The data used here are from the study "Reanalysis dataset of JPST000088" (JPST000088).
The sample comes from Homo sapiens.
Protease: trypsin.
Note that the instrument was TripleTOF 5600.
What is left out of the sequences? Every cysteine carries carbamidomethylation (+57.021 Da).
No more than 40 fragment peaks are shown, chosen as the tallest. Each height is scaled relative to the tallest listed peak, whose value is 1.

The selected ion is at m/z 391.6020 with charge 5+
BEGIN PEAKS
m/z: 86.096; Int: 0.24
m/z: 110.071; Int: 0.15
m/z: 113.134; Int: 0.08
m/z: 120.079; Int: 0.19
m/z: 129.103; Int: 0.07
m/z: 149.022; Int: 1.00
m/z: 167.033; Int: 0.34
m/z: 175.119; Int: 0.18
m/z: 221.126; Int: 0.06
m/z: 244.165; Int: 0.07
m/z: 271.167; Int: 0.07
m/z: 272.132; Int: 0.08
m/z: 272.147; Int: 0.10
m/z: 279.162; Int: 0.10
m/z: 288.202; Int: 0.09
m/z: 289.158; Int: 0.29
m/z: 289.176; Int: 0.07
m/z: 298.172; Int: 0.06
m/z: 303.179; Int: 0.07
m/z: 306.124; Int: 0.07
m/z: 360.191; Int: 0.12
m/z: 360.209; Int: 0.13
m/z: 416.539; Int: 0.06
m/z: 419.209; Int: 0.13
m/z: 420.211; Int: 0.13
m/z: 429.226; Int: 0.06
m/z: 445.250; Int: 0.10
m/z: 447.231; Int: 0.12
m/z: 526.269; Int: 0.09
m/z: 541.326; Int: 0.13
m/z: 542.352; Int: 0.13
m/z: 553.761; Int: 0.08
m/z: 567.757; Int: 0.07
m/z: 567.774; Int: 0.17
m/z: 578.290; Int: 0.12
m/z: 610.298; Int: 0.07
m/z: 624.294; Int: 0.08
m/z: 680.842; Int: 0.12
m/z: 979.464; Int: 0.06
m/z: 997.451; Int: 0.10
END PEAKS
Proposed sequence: KSDVEDHSVHLLFSANR - highly likely, 90%
Formula: C84H132N26O28
Precursor mass error: +1.6 ppm
Bonds covered: 8 of 16
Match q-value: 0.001
From protein: Thymidylate kinase (DTYMK, P23919)
Location: 60-76
Taxon: Homo sapiens
Measured neutral mass: 1952.974 Da
Order not fixed by the main ion series: K1-V9
What each peak is:
BEGIN PEAKS
m/z: 86.096; Int: 0.24 immonium L/I
m/z: 110.071; Int: 0.15 immonium H
m/z: 113.134; Int: 0.08 ?
m/z: 120.079; Int: 0.19 immonium F
m/z: 129.103; Int: 0.07 ?
m/z: 149.022; Int: 1.00 ?
m/z: 167.033; Int: 0.34 ?
m/z: 175.119; Int: 0.18 y1
m/z: 221.126; Int: 0.06 ?
m/z: 244.165; Int: 0.07 ?
m/z: 271.167; Int: 0.07 ?
m/z: 272.132; Int: 0.08 y2-NH3
m/z: 272.147; Int: 0.10 ?
m/z: 279.162; Int: 0.10 ?
m/z: 288.202; Int: 0.09 ?
m/z: 289.158; Int: 0.29 y2
m/z: 289.176; Int: 0.07 ?
m/z: 298.172; Int: 0.06 ?
m/z: 303.179; Int: 0.07 ?
m/z: 306.124; Int: 0.07 ?
m/z: 360.191; Int: 0.12 y3
m/z: 360.209; Int: 0.13 ?
m/z: 416.539; Int: 0.06 b11 3+
m/z: 419.209; Int: 0.13 ?
m/z: 420.211; Int: 0.13 ?
m/z: 429.226; Int: 0.06 y4-H2O
m/z: 445.250; Int: 0.10 ?
m/z: 447.231; Int: 0.12 y4
m/z: 526.269; Int: 0.09 ?
m/z: 541.326; Int: 0.13 ?
m/z: 542.352; Int: 0.13 ?
m/z: 553.761; Int: 0.08 ?
m/z: 567.757; Int: 0.07 b10 2+
m/z: 567.774; Int: 0.17 ?
m/z: 578.290; Int: 0.12 ?
m/z: 610.298; Int: 0.07 ?
m/z: 624.294; Int: 0.08 b11 2+
m/z: 680.842; Int: 0.12 b12 2+
m/z: 979.464; Int: 0.06 b9-H2O
m/z: 997.451; Int: 0.10 b9
END PEAKS